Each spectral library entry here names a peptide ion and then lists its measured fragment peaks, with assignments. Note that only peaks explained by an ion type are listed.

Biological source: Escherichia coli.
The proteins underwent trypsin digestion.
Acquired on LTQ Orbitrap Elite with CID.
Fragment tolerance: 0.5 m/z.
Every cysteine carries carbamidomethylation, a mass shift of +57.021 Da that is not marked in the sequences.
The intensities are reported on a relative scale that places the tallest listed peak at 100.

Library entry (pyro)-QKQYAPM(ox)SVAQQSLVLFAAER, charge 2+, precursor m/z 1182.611
429.22[10] <y4-NH3>
446.14[11] <y4>
574.11[14] <a5>
584.15[13] <b5-H2O>
593.12[34] <y5>
594.25[11] <y5 isotope>
602.28[31] <b5>
706.30[61] <y6>
707.30[21] <y6 isotope>
805.29[23] <y7>
918.50[14] <y8>
1005.43[25] <y9>
1006.52[13] <y9 isotope>
1032.29[14] <b9>
1133.45[27] <y10>
1261.55[21] <y11>
1332.56[74] <y12>
1333.50[44] <y12 isotope>
1431.60[11] <y13>
1762.64[100] <y16>
1763.67[94] <y16 isotope>
Certainty: confident, 99%

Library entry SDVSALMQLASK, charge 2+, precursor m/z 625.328
233.98[53] <y2>
305.04[24] <y3>
418.27[46] <y4>
442.02[19] <b5-H2O>
460.07[36] <b5>
524.36[19] <y10++>
546.21[53] <y5>
573.18[44] <b6>
616.13[100] <prec-H2O++>
677.27[83] <y6>
704.15[27] <b7>
790.28[64] <y7>
791.30[22] <y7 isotope>
832.39[16] <b8>
861.33[33] <y8>
945.38[26] <b9>
948.37[48] <y9>
1016.34[57] <b10>
1017.23[18] <b10 isotope>
Certainty: confident, 99%

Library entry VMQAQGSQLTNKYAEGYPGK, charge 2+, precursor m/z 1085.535
521.26[47] <y5>
650.08[32] <y6>
721.28[42] <y7>
735.02[29] <y13++>
797.97[24] <y15-H2O++>
884.13[48] <y8>
970.81[44] <y18++>
1012.57[21] <y9 or b19++>
1026.46[23] <b10-H2O>
1126.43[40] <y10>
1227.45[31] <y11>
1340.91[58] <y12>
1468.59[20] <y13>
1612.55[28] <y15>
1613.56[27] <y15 isotope>
1649.52[65] <b15>
1723.60[29] <y16-NH3>
1869.63[100] <b17>
Certainty: confident, 99%

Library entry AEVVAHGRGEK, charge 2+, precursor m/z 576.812
172.91[9] <a2>
200.93[35] <b2>
272.08[8] <a3>
300.00[51] <b3>
342.17[9] <y6++>
371.10[26] <a4>
377.79[14] <y7++>
399.08[18] <b4>
427.18[37] <y8++>
470.16[11] <b5>
476.79[79] <y9++>
503.80[37] <b10++>
528.21[10] <y5-H2O>
541.37[12] <y10++>
546.17[61] <y5>
547.16[17] <y5 isotope>
567.90[100] <prec-H2O++>
607.24[23] <b6>
665.24[11] <y6-H2O>
683.23[88] <y6>
684.22[37] <y6 isotope>
754.25[95] <y7>
755.23[39] <y7 isotope>
853.33[31] <y8>
854.30[11] <y8 isotope>
1006.30[13] <b10>
Certainty: confident, 99%

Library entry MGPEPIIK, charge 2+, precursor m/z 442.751
188.94[11] <b2>
348.71[100] <y6++>
377.11[8] <y7++>
433.53[32] <prec-H2O++>
470.25[12] <y4>
696.31[25] <y6>
697.32[6] <y6 isotope>
738.29[5] <b7>
753.32[39] <y7>
754.31[10] <y7 isotope>
Certainty: probable, 95%